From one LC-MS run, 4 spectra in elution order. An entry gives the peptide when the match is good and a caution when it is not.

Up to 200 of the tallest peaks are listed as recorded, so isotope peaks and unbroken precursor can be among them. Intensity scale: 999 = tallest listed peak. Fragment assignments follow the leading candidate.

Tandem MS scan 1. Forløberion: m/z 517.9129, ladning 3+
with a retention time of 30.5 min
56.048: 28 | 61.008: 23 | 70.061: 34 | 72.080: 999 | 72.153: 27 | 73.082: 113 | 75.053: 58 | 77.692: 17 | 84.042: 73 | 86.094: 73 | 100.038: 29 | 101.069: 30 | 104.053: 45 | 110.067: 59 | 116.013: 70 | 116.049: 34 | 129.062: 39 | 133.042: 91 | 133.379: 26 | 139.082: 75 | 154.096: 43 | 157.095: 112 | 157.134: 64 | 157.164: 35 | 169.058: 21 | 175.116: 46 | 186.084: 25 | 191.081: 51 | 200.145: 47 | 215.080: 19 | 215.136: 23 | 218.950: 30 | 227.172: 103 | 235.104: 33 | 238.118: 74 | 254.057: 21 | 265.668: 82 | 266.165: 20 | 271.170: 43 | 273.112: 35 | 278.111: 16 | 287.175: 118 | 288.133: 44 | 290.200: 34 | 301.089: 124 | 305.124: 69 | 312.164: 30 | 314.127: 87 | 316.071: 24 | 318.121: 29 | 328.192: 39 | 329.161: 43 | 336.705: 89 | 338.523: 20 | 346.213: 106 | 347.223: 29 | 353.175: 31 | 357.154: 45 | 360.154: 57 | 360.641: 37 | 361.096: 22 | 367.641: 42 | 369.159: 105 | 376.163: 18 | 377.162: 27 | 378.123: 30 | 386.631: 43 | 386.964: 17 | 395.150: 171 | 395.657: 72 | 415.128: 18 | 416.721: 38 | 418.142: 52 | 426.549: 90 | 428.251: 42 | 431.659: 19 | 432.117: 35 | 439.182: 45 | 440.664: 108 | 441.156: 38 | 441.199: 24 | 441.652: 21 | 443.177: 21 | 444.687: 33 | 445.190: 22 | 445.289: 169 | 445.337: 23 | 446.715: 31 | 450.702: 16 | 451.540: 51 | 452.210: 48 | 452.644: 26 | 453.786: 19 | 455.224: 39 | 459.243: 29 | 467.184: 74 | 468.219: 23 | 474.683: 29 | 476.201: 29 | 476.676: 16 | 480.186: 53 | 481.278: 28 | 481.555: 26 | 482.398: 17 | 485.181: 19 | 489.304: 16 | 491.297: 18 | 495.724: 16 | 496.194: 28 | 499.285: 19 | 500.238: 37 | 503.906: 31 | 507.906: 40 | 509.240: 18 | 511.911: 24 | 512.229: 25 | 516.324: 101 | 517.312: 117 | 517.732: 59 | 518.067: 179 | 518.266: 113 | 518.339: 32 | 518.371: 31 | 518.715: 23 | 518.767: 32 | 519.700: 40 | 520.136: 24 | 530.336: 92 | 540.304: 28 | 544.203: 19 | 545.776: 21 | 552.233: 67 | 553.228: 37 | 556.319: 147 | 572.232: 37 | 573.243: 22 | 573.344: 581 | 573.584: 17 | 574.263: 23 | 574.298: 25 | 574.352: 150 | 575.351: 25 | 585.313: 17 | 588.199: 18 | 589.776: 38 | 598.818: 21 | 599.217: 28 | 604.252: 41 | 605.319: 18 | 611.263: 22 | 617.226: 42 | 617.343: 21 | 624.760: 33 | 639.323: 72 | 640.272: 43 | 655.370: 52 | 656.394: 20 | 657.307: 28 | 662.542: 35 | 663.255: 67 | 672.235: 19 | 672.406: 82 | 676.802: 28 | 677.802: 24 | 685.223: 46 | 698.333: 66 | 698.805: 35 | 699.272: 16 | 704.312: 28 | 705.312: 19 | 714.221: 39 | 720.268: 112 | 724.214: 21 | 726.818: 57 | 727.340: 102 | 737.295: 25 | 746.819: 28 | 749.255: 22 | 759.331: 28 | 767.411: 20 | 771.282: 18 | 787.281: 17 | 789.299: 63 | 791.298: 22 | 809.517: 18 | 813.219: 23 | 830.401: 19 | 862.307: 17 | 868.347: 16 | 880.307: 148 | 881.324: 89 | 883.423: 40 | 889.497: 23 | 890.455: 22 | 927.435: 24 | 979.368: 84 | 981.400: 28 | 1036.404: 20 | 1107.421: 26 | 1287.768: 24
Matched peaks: 175.12 y1, 346.21 y2, 445.29 y3, 573.34 y5, 287.18 y5(2+), 672.41 y6, 336.71 y6(2+), 416.72 y7(2+), 726.82 y13(2+), 157.10 b2, 288.13 b3, 663.26 b6, 720.27 b7, 880.31 b8, 979.37 b9, 1036.40 b10, 1107.42 b11, 428.25 y3-NH3, 499.29 y4-NH3, 556.32 y5-NH3, 655.37 y6-NH3, 328.19 y6-NH3(2+), 139.08 b2-H2O, 357.15 b4-H2O, 512.23 prec-NH3(3+), 129.06 internal GA, 186.08 internal QG, 271.17 internal VK(+43.01), 72.08 immonium V, 84.04 immonium Q-NH3, 101.07 immonium Q, 104.05 immonium M, 133.04 immonium C(cam), 73.08 immonium V iso1
Likeliest peptide: VGMSC(+57.02)QGC(+57.02)VGAVK(+43.01)R - highly likely
Explained intensity: 37%
Backbone bonds with an ion: 11 of 13
From protein: Copper transport protein ATOX1 (L484_018316, W9QGD7)
Position in protein: 9-22

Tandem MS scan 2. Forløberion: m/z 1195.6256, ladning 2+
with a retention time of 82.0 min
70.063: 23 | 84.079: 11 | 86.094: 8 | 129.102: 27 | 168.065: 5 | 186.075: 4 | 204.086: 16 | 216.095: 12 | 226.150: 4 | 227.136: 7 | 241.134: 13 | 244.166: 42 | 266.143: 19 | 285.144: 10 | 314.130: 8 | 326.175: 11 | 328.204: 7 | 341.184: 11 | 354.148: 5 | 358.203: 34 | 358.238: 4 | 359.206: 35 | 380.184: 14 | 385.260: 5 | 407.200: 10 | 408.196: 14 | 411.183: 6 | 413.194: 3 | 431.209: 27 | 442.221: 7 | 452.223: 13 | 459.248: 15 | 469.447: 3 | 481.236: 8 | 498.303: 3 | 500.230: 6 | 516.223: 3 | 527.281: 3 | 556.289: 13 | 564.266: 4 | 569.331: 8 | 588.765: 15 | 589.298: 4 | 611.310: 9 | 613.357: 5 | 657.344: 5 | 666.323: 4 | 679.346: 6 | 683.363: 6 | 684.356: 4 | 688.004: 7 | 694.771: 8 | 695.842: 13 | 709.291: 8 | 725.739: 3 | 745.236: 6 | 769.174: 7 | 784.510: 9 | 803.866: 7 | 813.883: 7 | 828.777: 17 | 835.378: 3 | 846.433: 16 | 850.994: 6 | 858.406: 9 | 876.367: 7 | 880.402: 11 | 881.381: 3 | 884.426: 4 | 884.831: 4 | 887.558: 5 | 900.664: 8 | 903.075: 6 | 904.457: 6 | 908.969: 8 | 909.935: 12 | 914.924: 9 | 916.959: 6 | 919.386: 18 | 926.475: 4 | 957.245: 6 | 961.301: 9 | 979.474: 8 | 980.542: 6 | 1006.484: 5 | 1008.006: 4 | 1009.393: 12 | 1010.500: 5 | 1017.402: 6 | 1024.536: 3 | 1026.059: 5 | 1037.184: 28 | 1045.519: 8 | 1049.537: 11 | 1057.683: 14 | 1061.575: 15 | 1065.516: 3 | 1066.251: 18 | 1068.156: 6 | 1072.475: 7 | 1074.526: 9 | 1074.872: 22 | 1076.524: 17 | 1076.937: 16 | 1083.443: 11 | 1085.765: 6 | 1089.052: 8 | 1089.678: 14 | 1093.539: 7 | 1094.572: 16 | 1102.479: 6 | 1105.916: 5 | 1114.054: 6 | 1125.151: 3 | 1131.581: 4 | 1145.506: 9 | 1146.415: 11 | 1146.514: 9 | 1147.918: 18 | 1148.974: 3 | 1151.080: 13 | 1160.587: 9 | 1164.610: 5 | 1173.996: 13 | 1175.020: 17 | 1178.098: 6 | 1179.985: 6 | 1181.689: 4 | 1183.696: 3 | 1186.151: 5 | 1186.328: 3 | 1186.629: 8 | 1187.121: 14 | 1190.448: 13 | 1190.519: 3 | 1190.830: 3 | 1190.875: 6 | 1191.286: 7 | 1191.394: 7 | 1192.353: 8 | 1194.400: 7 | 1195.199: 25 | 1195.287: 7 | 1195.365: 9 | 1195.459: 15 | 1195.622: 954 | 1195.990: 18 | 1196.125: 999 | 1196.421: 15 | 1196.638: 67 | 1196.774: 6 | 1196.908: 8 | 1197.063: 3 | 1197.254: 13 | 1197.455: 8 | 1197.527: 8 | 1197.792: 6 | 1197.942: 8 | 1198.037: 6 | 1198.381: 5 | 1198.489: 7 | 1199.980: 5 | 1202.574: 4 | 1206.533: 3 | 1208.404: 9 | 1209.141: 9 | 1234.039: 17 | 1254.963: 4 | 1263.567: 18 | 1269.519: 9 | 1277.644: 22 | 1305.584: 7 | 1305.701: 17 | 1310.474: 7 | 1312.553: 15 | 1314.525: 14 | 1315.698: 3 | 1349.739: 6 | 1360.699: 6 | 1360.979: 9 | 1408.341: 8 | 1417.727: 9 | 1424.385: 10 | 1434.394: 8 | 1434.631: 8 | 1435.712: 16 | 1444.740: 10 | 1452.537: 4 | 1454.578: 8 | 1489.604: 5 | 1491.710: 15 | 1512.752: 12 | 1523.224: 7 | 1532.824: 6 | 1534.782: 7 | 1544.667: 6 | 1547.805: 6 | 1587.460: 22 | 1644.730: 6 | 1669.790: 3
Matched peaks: 244.17 y2, 358.20 y3, 459.25 y4, 1093.54 y10, 1305.70 y12, 1532.82 y14, 431.21 b4, 858.41 b8, 1491.71 b14, 226.15 y2-H2O, 227.14 y2-NH3, 341.18 y3-NH3, 442.22 y4-NH3, 1076.52 y10-NH3, 413.19 b4-H2O, 70.06 immonium P, 84.08 immonium K-NH3, 86.09 immonium L/I
Likeliest peptide: LTSEIGEQVQIVGDDLLVTNPK and a sodium ion in place of a proton (+21.982 Da), position not fixed by the fragments - about even

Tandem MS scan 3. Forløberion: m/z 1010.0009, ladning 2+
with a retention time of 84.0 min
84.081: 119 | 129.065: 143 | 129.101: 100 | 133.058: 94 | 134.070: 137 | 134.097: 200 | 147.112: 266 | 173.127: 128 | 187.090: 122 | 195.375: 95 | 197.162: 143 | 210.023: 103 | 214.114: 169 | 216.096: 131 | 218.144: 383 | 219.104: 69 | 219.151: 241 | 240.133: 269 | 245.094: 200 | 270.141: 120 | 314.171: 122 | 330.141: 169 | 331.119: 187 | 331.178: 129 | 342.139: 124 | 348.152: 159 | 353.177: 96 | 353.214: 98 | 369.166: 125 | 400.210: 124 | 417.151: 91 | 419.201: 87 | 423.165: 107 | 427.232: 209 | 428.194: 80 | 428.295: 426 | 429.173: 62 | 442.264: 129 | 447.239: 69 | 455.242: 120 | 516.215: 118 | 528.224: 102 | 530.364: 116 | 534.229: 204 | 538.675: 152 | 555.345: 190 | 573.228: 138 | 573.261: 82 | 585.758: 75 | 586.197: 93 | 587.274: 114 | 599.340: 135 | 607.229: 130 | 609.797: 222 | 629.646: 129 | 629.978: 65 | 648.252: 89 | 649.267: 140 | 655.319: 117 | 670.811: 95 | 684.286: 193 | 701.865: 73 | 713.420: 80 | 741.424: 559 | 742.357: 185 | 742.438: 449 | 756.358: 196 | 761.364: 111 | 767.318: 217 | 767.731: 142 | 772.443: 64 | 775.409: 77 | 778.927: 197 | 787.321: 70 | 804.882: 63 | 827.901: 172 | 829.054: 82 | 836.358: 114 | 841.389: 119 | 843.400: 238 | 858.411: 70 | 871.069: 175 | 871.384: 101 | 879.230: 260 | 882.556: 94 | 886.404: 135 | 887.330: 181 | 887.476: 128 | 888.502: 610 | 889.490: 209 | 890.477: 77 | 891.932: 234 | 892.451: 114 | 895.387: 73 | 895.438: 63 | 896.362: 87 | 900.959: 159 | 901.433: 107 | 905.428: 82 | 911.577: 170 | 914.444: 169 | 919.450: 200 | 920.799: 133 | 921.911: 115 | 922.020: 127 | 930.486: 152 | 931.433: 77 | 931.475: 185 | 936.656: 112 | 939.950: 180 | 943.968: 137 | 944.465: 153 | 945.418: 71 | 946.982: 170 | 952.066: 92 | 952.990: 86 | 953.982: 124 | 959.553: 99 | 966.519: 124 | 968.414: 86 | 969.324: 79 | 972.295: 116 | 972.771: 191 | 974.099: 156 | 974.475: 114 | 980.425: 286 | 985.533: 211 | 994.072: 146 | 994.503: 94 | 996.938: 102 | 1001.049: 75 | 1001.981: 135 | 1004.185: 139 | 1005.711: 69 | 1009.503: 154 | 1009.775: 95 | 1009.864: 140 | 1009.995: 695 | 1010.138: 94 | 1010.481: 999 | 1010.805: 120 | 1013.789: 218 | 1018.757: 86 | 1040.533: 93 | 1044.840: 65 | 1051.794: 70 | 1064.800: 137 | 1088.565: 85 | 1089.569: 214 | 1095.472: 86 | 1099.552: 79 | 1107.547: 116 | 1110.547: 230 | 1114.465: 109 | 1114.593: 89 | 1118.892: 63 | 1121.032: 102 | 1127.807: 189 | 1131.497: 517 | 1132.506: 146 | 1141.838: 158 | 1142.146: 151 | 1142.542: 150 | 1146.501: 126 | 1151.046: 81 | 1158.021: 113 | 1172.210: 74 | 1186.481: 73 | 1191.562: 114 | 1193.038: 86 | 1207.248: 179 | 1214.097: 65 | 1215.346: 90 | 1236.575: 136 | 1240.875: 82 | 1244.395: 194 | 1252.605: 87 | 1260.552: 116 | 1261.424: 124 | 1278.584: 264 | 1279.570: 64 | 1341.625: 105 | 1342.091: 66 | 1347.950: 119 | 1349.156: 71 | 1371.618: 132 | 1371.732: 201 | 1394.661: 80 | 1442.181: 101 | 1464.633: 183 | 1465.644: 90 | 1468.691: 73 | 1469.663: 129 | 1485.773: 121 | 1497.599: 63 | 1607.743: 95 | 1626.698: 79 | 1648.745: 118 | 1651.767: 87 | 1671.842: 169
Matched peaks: 133.06 y1, 348.15 y3, 534.23 y4, 1131.50 y10, 1278.58 y11, 1464.63 y12, 1648.75 y14, 442.26 b4, 555.35 b5, 741.42 b6, 888.50 b7, 985.53 b8, 1114.59 b9, 1371.73 b12, 1485.77 b13, 1671.84 b14, 943.97 b16(2+), 330.14 y3-H2O, 331.12 y3-NH3, 516.22 y4-H2O, 1114.47 y10-NH3, 1260.55 y11-H2O, 240.13 b2-H2O, 353.21 b3-H2O, 827.90 b14-NH3(2+), 891.93 b15-NH3(2+), 1010.00 prec(2+), 314.17 internal EIA, 447.24 internal LWF, 84.08 immonium K-NH3, 944.47 b16(2+) iso1, 1132.51 y10 iso1, 1465.64 y12 iso1
Likeliest peptide: KEIALWFPEGTVNWQSN - almost certain
Explained intensity: 23%
Backbone bonds with an ion: 11 of 16
From protein: Nucleoside diphosphate kinase (L484_001634, W9SL33)
Position in protein: 125-141

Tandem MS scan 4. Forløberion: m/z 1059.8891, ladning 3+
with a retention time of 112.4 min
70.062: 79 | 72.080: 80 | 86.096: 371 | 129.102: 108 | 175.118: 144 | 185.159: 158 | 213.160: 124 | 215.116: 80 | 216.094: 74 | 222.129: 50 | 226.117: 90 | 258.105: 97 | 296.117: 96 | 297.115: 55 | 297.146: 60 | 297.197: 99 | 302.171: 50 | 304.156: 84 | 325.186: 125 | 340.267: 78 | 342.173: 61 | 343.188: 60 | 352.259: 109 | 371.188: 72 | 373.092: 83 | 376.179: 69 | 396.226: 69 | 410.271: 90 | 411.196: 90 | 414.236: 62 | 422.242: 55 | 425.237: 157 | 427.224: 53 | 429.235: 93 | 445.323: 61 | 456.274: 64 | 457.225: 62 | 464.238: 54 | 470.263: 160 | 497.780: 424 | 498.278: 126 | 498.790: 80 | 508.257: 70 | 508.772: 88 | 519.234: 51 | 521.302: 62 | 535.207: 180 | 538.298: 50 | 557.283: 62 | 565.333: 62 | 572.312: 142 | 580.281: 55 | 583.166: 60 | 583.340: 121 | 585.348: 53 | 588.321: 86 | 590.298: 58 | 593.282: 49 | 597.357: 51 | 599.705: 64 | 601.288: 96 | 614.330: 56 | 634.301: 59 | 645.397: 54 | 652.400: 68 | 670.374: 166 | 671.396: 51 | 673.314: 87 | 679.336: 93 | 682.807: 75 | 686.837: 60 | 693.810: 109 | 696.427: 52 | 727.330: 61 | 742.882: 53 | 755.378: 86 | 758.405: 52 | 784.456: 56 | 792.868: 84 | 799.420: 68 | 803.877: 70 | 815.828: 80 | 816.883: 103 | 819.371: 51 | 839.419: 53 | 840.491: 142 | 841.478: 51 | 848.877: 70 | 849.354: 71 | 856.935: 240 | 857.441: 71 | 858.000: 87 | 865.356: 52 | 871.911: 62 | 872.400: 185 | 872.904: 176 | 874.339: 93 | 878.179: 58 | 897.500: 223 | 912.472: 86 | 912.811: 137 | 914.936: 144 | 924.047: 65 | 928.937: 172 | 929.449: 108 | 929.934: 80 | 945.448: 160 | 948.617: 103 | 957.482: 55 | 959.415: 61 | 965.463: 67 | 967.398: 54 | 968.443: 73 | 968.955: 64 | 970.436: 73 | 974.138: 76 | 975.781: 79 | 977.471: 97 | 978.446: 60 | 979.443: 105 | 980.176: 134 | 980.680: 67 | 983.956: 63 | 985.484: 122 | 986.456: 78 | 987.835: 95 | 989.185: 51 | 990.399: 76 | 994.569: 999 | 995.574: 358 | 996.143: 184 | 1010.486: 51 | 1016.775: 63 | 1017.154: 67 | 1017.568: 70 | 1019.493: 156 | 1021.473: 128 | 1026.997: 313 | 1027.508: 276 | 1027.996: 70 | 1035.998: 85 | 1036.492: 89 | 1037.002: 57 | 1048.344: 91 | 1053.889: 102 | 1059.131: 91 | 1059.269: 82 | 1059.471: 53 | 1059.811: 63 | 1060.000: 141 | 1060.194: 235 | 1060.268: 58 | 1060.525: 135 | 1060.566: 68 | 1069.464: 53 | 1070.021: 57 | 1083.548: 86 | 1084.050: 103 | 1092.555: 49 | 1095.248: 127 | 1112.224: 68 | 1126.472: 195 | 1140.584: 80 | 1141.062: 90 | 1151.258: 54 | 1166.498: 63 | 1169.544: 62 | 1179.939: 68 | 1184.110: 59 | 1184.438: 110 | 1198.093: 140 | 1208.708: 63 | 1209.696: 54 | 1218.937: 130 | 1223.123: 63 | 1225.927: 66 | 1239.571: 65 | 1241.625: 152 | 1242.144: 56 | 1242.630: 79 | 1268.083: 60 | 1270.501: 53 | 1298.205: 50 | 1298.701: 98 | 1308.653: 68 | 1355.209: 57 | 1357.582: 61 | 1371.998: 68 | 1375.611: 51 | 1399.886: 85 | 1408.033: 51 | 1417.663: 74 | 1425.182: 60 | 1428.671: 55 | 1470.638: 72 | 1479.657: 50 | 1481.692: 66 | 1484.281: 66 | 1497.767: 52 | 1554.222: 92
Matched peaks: 670.37 y7, 840.49 y9, 897.50 y10, 994.57 y11, 497.78 y11(2+), 1208.71 y13, 1140.58 y22(2+), 1198.09 y23(2+), 1241.63 y24(2+), 213.16 b2, 470.26 b5, 583.34 b6, 696.43 b7, 129.10 y1-H2O, 652.40 y14-H2O(2+), 565.33 b6-H2O, 1053.89 prec-H2O(3+), 226.12 internal PGA, 258.11 internal ADA, 325.19 internal LPGG, 371.19 internal ADAL, 411.20 internal PGAAN, 422.24 internal PGGIP, 429.24 internal LISD, 72.08 immonium V, 86.10 immonium L/I, 498.28 y11(2+) iso1, 995.57 y11 iso1
Likeliest peptide: IVADALISDC(+57.02)SQSVFDLITLPGGIPGAANLK + a sodium ion in place of a proton (+21.982 Da) (site open) - about even

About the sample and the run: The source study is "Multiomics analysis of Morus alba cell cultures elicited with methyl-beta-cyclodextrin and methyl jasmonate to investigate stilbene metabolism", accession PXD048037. Species: Morus alba. Morus alba cell suspension cultures were elicited with methyl-beta-cyclodextrin plus methyl jasmonate to study stilbene biosynthesis. Elicited and control cultures were sampled over a time course, and label-free proteomics was run at 24, 48 and 72 hours alongside RNA-seq used to reannotate the genome. The sample: material: suspension culture cells; extract: total protein, phenol extraction, tryptic digest. Protease: trypsin. Which instrument and fragmentation? 6550 iFunnel Q-TOF LC/MS and CID.